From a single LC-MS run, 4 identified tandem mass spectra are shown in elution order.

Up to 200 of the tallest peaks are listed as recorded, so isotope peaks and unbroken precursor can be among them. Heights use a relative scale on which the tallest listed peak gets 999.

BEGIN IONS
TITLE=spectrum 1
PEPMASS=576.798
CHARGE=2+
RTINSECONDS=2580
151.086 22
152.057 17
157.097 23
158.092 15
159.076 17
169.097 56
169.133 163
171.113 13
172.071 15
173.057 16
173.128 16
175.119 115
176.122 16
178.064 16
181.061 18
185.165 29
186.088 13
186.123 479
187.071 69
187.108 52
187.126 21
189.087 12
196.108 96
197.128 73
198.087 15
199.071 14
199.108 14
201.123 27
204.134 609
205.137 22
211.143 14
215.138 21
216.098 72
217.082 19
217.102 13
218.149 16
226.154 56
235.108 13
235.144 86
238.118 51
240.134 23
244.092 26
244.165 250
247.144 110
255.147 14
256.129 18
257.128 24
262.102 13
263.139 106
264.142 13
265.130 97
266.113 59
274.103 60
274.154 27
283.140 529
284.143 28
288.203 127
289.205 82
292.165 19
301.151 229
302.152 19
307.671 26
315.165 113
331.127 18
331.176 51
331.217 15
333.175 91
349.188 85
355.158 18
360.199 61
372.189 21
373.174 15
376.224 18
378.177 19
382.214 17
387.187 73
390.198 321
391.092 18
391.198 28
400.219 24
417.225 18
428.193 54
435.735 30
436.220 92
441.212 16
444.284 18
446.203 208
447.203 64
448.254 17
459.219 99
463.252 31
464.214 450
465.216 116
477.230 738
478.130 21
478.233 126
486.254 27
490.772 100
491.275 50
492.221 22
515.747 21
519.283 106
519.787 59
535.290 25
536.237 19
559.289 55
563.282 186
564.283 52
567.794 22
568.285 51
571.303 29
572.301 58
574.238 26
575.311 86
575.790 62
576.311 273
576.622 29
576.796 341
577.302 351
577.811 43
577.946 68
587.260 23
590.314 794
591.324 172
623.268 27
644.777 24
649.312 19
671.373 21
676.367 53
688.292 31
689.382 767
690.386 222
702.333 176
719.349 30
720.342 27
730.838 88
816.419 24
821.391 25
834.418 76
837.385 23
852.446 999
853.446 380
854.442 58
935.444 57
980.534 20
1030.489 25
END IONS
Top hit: DGKYVLSGEGK
Confidence in the match: 0.99
Bond coverage: 9 of 10
Residues the ladder does not order: G10-K11
Interpreted peaks: 159.076 internal GE-CO; 173.057 b2; 173.128 internal LS-CO; 186.123 y2-H2O; 187.071 internal GE; 187.108 y2-NH3; 187.126 y2-H2O iso1; 201.123 internal LS; 204.134 y2; 205.137 y2 iso1; 235.144 internal YV-CO; 244.092 internal GEG; 263.139 internal YV; 264.142 internal YV iso1; 274.103 internal SGE; 283.140 b3-H2O; 284.143 b3-H2O iso1; 292.165 internal KY; 301.151 b3; 302.152 b3 iso1; 315.165 y3-H2O; 331.127 internal SGEG; 333.175 y3; 349.188 internal GKY; 372.189 y4-H2O; 373.174 y4-NH3; 376.224 internal YVL; 387.187 internal LSGE; 390.198 y4; 391.198 y4 iso1; 436.220 a4; 446.203 b4-H2O; 447.203 b4-H2O iso1; 448.254 internal GKYV; 459.219 y5-H2O; 463.252 internal YVLS; 464.214 b4; 465.216 b4 iso1; 477.230 y5; 478.233 y5 iso1; 490.772 y9^2; 491.275 y9^2 iso1; 519.283 y10^2; 519.787 y10^2 iso1; 535.290 a5; 563.282 b5; 564.283 b5 iso1; 567.794 p-H2O^2; 568.285 p-NH3^2; 572.301 y6-H2O; 576.796 p^2; 577.302 p^2 iso1; 590.314 y6; 671.373 y7-H2O; 676.367 b6; 689.382 y7; 690.386 y7 iso1; 852.446 y8; 853.446 y8 iso1; 854.442 y8 iso2; 980.534 y9

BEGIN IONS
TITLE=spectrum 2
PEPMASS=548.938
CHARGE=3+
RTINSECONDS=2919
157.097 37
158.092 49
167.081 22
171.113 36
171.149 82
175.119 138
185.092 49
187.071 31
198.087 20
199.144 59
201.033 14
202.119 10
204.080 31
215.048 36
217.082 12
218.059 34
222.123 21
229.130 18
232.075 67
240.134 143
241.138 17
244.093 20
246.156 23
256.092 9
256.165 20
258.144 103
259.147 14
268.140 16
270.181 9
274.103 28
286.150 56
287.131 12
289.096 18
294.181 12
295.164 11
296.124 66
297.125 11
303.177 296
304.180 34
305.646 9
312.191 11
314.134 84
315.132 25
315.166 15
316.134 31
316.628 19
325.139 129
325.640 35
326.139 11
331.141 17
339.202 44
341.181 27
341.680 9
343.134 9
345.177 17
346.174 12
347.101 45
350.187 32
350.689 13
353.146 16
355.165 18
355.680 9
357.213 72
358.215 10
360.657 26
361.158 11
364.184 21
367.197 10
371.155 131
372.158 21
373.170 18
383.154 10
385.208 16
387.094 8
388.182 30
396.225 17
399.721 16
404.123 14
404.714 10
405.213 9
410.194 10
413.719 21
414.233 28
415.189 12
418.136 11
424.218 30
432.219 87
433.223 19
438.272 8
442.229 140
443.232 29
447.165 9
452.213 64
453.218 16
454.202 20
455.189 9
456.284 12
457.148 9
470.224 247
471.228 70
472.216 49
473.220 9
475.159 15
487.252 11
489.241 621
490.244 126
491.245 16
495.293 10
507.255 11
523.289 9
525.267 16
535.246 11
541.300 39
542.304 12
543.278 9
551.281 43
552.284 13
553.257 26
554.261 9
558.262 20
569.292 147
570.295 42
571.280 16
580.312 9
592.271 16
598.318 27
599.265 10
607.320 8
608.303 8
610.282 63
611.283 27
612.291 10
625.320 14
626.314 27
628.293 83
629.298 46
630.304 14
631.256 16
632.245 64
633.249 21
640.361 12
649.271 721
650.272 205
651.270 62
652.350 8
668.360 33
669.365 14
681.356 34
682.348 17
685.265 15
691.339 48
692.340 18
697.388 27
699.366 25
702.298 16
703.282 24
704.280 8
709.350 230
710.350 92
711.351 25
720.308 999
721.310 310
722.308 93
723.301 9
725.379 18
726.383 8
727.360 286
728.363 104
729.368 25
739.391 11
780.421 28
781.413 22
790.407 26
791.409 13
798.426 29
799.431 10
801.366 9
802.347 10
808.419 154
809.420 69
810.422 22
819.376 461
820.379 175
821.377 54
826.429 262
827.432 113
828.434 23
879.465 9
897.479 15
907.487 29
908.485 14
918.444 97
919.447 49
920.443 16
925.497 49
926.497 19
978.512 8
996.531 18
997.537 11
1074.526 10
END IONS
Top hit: EKPSEGVVVAC[Carbamidomethyl]GEGAR
Confidence in the match: 0.99
Bond coverage: 13 of 15
Residues the ladder does not order: E1-K2, P3-S4
Interpreted peaks: 157.097 internal GV; 158.092 y1-NH3; 167.081 internal PS-H2O; 171.113 internal VA; 171.149 internal VV-CO; 175.119 y1; 185.092 internal PS; 187.071 internal EG; 199.144 internal VV; 204.080 internal AC[Carbamidomethyl]-CO; 217.082 internal SE; 218.059 internal C[Carbamidomethyl]G; 229.130 y2-NH3; 232.075 internal AC[Carbamidomethyl]; 240.134 b2-H2O; 241.138 b2-H2O iso1; 244.093 internal GEG; 246.156 y2; 256.092 internal SEG-H2O; 256.165 internal GVV; 258.144 b2; 259.147 b2 iso1; 270.181 internal VVA; 274.103 internal SEG; 286.150 y3-NH3; 289.096 internal AC[Carbamidomethyl]G; 296.124 internal PSE-H2O; 297.125 internal PSE-H2O iso1; 303.177 y3; 304.180 y3 iso1; 305.646 b6-H2O^2; 314.134 internal PSE; 315.132 internal GEGA; 316.134 y6-H2O^2; 316.628 y6-NH3^2; 325.139 y6^2; 325.640 y6^2 iso1; 326.139 y6^2 iso2; 331.141 internal VAC[Carbamidomethyl]; 347.101 internal C[Carbamidomethyl]GE; 360.657 y7^2; 361.158 y7^2 iso1; 364.184 b7^2; 371.155 internal PSEG; 372.158 internal PSEG iso1; 373.170 internal SEGV; 385.208 internal EGVV; 404.123 internal C[Carbamidomethyl]GEG; 404.714 b8-H2O^2; 405.213 b8-H2O^2 iso1; 410.194 y8^2; 413.719 b8^2; 414.233 a4; 415.189 y4-NH3; 418.136 internal AC[Carbamidomethyl]GE; 424.218 b4-H2O; 432.219 y4; 433.223 y4 iso1; 442.229 b4; 443.232 b4 iso1; 470.224 internal PSEGV; 471.228 internal PSEGV iso1; 472.216 y5-NH3; 473.220 y5-NH3 iso1; 489.241 y5; 490.244 y5 iso1; 491.245 y5 iso2; 553.257 b5-H2O; 554.261 b5-H2O iso1; 569.292 internal PSEGVV; 570.295 internal PSEGVV iso1; 610.282 b6-H2O; 611.283 b6-H2O iso1; 612.291 b6-H2O iso2; 628.293 b6; 629.298 b6 iso1; 630.304 b6 iso2; 631.256 y6-H2O; 632.245 y6-NH3; 633.249 y6-NH3 iso1; 649.271 y6; 650.272 y6 iso1; 651.270 y6 iso2; 699.366 a7; 702.298 y7-H2O; 703.282 y7-NH3; 704.280 y7-NH3 iso1; 709.350 b7-H2O; 710.350 b7-H2O iso1; 711.351 b7-H2O iso2; 720.308 y7; 721.310 y7 iso1; 722.308 y7 iso2; 727.360 b7; 728.363 b7 iso1; 729.368 b7 iso2; 801.366 y8-H2O; 802.347 y8-NH3; 808.419 b8-H2O; 809.420 b8-H2O iso1; 810.422 b8-H2O iso2; 819.376 y8; 820.379 y8 iso1; 821.377 y8 iso2; 826.429 b8; 827.432 b8 iso1; 828.434 b8 iso2; 907.487 b9-H2O; 908.485 b9-H2O iso1; 918.444 y9; 919.447 y9 iso1; 920.443 y9 iso2; 925.497 b9; 926.497 b9 iso1; 996.531 b10; 997.537 b10 iso1; 1074.526 y11

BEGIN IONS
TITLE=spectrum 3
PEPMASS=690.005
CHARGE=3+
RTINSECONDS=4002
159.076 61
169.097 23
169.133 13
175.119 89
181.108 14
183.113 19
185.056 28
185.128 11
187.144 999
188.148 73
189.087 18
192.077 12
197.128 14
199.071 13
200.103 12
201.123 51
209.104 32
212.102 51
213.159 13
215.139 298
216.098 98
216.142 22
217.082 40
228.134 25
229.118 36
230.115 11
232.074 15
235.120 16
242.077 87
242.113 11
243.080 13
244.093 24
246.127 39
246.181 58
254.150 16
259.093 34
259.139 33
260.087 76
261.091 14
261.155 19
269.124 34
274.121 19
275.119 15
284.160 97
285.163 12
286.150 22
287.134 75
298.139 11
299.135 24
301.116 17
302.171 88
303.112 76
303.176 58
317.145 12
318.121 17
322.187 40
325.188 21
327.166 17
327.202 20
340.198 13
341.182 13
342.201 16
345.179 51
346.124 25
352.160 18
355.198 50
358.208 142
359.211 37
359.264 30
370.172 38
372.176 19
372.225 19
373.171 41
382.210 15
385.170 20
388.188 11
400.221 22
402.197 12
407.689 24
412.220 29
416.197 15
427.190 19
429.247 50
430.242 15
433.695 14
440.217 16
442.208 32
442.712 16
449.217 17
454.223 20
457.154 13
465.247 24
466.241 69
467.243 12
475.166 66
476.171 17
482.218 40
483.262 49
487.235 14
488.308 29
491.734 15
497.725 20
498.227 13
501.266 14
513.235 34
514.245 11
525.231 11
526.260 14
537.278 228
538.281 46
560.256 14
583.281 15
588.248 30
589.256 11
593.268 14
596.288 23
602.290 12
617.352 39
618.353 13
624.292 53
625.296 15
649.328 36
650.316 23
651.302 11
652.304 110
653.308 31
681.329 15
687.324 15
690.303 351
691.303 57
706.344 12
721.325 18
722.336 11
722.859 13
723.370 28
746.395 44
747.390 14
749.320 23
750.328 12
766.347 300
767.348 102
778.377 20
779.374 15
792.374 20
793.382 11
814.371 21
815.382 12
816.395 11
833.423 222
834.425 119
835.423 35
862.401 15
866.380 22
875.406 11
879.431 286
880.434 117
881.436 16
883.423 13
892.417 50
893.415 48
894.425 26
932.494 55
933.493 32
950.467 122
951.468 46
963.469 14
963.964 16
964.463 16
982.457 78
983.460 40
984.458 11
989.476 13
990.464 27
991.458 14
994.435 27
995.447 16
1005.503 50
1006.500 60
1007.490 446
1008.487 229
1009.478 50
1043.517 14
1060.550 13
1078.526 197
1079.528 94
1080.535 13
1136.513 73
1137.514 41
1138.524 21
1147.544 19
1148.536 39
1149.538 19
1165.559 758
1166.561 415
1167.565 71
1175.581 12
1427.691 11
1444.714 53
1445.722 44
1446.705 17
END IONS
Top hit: AAC[Carbamidomethyl]IAHPATDQVSEEEIVK
Confidence in the match: 0.90
Bond coverage: 15 of 18
Residues the ladder does not order: P7-A8, V18-K19
Interpreted peaks: 246.181 y2; 275.119 a3; 303.112 b3; 359.264 y3; 416.197 b4; 487.235 b5; 488.308 y4; 617.352 y5; 618.353 y5 iso1; 624.292 b6; 625.296 b6 iso1; 722.859 y13^2; 746.395 y6; 792.374 b8; 793.382 b8 iso1; 833.423 y7; 834.425 y7 iso1; 835.423 y7 iso2; 932.494 y8; 933.493 y8 iso1; 963.469 y17^2; 963.964 y17^2 iso1; 964.463 y17^2 iso2; 1043.517 y9-NH3; 1060.550 y9; 1136.513 b11; 1137.514 b11 iso1; 1138.524 b11 iso2; 1175.581 y10; 1427.691 y13-NH3; 1444.714 y13; 1445.722 y13 iso1
Likely interfering peptide: DSGILNEGYAPNK [z=2] - 260.087 b3; 261.155 y2; 358.208 y3; 373.171 b4; 429.247 y4; 649.328 y6; 778.377 y7; 892.417 y8; 1005.503 y9

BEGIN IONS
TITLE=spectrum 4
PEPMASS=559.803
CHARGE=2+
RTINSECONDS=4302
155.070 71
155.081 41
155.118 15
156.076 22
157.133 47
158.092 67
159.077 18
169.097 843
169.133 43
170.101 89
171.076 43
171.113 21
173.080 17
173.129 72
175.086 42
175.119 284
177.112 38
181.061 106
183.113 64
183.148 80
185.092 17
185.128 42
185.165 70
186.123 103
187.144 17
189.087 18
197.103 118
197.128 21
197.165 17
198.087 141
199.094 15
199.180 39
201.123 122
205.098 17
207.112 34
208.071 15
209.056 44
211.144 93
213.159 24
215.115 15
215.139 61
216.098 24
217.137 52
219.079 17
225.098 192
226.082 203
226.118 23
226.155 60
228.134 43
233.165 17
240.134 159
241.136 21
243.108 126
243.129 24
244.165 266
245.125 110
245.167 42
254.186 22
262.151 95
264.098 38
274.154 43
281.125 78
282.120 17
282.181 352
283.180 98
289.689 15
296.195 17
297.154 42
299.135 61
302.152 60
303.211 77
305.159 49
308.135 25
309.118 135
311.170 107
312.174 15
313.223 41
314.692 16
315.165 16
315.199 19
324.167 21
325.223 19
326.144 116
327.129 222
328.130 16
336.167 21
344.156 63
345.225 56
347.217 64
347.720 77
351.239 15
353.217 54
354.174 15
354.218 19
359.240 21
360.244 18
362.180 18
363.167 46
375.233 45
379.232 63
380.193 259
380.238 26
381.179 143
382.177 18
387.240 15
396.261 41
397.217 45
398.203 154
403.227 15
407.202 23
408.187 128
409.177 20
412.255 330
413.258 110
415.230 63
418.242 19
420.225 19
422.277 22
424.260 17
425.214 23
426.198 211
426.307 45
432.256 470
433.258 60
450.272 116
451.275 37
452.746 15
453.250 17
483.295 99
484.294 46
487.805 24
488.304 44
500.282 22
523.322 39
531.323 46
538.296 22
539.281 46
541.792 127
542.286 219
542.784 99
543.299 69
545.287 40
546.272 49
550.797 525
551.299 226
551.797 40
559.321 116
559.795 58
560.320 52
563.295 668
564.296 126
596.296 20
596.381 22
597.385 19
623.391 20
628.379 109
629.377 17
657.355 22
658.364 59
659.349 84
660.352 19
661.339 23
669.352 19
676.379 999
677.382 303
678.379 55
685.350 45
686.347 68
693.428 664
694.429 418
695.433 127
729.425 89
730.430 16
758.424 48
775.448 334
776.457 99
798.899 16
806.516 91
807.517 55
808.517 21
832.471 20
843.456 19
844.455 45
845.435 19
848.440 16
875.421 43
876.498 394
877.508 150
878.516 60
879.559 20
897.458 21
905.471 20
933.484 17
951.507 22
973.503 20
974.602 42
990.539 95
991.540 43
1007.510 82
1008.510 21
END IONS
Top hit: QNTVLMGISR
Confidence in the match: 0.99
Bond coverage: 9 of 9
Residues the ladder does not order: none
Interpreted peaks: 158.092 y1-NH3; 171.113 internal GI; 173.129 internal TV-CO; 175.119 y1; 183.113 internal TV-H2O; 185.165 internal VL-CO; 198.087 internal NT-H2O; 201.123 internal TV; 213.159 internal VL; 215.115 a2; 216.098 internal NT; 225.098 b2-H2O; 226.082 b2-NH3; 243.108 b2; 245.125 y2-NH3; 262.151 y2; 297.154 internal NTV-H2O; 302.152 internal LMG; 315.165 internal NTV; 326.144 b3-H2O; 327.129 b3-NH3; 328.130 b3-NH3 iso1; 344.156 b3; 375.233 y3; 415.230 y4-NH3; 425.214 b4-H2O; 426.198 b4-NH3; 432.256 y4; 433.258 y4 iso1; 538.296 b5-H2O; 539.281 b5-NH3; 545.287 y5-H2O; 546.272 y5-NH3; 550.797 p-H2O^2; 551.299 p-H2O^2 iso1; 551.797 p-H2O^2 iso2; 563.295 y5; 564.296 y5 iso1; 658.364 y6-H2O; 659.349 y6-NH3; 660.352 y6-NH3 iso1; 676.379 y6; 677.382 y6 iso1; 758.424 y7-NH3; 775.448 y7; 776.457 y7 iso1; 876.498 y8; 877.508 y8 iso1; 878.516 y8 iso2; 973.503 y9-NH3; 990.539 y9; 991.540 y9 iso1
Likely interfering peptide: AAPALPLAPAPK [z=2] - 240.134 b3; 244.165 y2; 311.170 b4; 412.255 y4; 483.295 y5; 693.428 y7; 806.516 y8; 974.602 y10

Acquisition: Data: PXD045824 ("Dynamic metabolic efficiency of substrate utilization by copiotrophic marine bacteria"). Organisms in this study: Alteromonas macleodii and Ruegeria pomeroyi DSS-3. Recorded for this sample: strain: DSS-3; material: cells; medium: acetate. The proteins were cleaved with trypsin. The experiment used Orbitrap Fusion as its mass spectrometer.